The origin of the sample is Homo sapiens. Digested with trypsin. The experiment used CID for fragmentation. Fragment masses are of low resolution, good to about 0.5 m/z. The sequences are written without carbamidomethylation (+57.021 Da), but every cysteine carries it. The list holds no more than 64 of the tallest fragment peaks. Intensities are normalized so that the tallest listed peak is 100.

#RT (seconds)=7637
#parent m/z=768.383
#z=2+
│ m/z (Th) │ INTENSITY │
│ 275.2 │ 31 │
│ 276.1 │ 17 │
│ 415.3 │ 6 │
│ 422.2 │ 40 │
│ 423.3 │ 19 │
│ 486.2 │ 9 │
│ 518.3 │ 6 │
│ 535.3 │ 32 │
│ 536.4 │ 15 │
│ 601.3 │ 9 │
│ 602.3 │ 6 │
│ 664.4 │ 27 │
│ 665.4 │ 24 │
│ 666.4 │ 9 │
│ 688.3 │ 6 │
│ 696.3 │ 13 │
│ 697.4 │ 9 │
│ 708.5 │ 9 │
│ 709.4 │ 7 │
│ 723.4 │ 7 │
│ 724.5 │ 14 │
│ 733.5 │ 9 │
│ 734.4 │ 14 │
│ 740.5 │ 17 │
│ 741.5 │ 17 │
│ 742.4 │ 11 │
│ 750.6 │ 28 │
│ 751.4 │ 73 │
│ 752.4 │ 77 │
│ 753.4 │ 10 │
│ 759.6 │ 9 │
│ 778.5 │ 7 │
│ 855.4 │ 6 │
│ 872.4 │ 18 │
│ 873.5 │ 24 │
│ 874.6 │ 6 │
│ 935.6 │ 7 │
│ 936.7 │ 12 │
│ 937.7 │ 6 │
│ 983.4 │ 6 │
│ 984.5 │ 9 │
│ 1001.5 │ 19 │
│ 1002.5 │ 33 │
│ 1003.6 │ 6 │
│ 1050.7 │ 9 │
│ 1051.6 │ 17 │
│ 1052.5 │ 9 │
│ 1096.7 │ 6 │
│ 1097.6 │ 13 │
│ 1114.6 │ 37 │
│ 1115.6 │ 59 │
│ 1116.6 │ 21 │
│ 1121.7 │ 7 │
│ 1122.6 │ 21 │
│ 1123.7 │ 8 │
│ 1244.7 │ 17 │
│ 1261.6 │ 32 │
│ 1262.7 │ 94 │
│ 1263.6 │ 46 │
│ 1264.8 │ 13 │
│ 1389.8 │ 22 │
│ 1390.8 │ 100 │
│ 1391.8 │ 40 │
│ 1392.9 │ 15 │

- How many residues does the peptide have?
  Length: 14 residues.

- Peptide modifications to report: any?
  No, none to report.

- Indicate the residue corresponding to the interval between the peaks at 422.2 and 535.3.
  A gap of 113.1 fits leucine or isoleucine (L/I), residue mass 113.1.

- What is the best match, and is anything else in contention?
  GDELADSALEIFKQ
Match probability: 99%

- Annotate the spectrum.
  275.2: y2 | 415.3: b4 | 422.2: y3 | 486.2: b5 | 518.3: y4-NH3 | 535.3: y4 | 601.3: b6 | 664.4: y5 | 688.3: b7 | 759.6: parent-H2O++ | 855.4: b9-NH3 | 872.4: b9 | 935.6: y8 | 983.4: b10-H2O | 1001.5: b10 | 1096.7: b11-H2O | 1114.6: b11 | 1121.7: y10 | 1261.6: b12 | 1389.8: b13